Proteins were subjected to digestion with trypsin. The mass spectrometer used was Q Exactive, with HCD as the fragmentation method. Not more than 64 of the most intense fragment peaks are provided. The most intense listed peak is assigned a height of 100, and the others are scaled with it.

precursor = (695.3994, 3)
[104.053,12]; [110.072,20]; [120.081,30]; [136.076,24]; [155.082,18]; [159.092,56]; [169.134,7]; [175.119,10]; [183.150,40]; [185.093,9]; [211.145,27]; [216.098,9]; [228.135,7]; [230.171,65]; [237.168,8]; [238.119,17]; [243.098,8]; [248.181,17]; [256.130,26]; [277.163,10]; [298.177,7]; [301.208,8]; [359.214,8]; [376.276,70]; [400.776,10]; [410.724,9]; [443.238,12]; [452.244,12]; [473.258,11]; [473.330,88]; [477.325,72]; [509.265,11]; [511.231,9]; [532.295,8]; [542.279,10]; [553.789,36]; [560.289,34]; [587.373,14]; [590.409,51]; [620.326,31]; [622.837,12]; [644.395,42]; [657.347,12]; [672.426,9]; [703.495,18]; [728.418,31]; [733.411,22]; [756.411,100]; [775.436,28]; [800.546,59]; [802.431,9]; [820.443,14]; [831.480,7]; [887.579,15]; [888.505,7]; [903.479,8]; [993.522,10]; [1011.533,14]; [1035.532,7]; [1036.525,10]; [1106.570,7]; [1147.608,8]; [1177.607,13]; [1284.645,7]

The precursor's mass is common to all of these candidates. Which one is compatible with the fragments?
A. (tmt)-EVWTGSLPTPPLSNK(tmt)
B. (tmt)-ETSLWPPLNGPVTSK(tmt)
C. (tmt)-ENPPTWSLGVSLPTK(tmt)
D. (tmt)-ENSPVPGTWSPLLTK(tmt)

Candidate D. Tally of matched b and y ions: 3 for A, 2 for B, 4 for C and 14 for D.

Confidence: secure
Annotation: 376.28 (y1 +K(tmt)) | 477.33 (y2 +T) | 590.41 (y3 +L) | 703.50 (y4 +L) | 800.55 (y5 +P) | 400.78 (y5^2) | 887.58 (y6 +S) | 359.21 (b1 +(tmt)-E) | 473.26 (b2 +N) | 560.29 (b3 +S) | 657.35 (b4 +P) | 756.41 (b5 +V) | 1011.53 (b8 +PGT) | 1284.65 (b10 +WS) | 542.28 (b3-18) | 993.52 (b8-18) | 532.30 (a3) | 728.42 (a5) | 155.08 (int(PG)) | 183.15 (int(PL-28)) | 185.09 (int(SP)) | 211.15 (int(PL)) | 238.12 (int(PGT-18)) | 256.13 (int(PGT)) | 298.18 (int(SPL)) | 159.09 (immonium W) | 230.17 (intact tag)